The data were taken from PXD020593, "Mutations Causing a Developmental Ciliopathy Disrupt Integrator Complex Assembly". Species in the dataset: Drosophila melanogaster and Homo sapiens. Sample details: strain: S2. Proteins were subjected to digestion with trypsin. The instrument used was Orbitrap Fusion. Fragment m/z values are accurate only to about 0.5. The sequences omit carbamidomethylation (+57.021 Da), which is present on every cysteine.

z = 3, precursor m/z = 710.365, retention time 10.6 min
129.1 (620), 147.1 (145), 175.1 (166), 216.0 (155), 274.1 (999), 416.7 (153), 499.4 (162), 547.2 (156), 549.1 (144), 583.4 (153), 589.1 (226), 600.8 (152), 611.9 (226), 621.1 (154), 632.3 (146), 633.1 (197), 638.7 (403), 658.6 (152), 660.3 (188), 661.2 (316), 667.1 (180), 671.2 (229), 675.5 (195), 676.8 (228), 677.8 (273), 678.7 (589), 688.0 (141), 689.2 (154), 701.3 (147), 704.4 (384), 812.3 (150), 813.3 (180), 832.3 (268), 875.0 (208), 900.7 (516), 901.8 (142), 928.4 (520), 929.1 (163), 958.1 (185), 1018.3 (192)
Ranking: {"SKLHTTTQTLEQKEDDVR": "99%"}
Calculated mass: 2128.0760 Da
Intensity explained: 45%
Backbone bonds with an ion: 9 of 17
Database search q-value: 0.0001
Protein: GM15303p (Polr1G, Q9V493)
Species: Drosophila melanogaster
Peak assignments:
- y1, 175.1
- b2, 216.0
- y2, 274.1
- b10-H2O++, 547.2
- b11-H2O++, 611.9
- b11++, 621.1
- y5, 633.1
- y16+++, 638.7
- prec-H2O+++, 704.4
- b14++, 813.3
- y14++, 832.3
- y15++, 900.7
- b16++, 928.4
- y8, 1018.3